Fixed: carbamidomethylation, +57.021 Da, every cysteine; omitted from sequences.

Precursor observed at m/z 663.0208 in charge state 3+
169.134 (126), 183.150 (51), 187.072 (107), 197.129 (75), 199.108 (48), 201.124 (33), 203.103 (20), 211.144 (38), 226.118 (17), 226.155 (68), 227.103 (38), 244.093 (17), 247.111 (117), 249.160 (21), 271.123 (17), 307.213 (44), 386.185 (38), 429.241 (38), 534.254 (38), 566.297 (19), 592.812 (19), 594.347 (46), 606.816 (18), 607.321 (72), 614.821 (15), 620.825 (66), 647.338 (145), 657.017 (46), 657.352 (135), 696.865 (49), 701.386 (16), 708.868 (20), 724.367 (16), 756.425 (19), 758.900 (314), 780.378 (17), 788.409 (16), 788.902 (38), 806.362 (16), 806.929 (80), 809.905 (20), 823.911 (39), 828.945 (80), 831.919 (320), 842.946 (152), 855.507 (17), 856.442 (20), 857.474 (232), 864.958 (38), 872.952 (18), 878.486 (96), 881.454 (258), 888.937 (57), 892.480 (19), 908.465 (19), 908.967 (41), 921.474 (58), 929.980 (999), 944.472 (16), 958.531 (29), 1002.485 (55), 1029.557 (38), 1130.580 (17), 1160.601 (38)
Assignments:
ion	m/z
int PV-CO	169.134
int PL-CO	183.150
int PV	197.129
int TP	199.108
int PL	211.144
b2	226.155
y2	247.111
b3-H2O	307.213
y3-NH3	386.185
y7^2	429.241
y4	534.254
y5	647.338
parent-H2O^3	657.017
parent-NH3^3	657.352
y12^2	724.367
y13^2	788.409
y14^2	831.919
y7	857.474
y15^2	881.454
y16-NH3^2	921.474
y16^2	929.980
y8	958.531
y9	1029.557
b10	1130.580
y10	1160.601
Best hit: KPVSQMRMATPLLMRPM (almost certain)
Theoretical neutral mass: 1986.0399 Da; Precursor mass error: +0.3 ppm; Explained intensity: 63%; Bond coverage: 12 of 16; Organism: Mus musculus; Measured neutral mass: 1986.041 Da; Residues the ladder does not order: M6-R7, P11-L12, M14-R15, P16-M17

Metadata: MHC-II (I-Ab) complexes were immunoprecipitated with Y-3P antibody, acid-eluted and cleaned by SCX and C18 solid-phase extraction. Bacterial pellets were lysed in SDC and digested with Lys-C/trypsin. Nano-LC C18 reversed phase with positive-mode HCD DDA on a Q Exactive. Note that the peptides were measured with no protease digestion. The instrument was Q Exactive.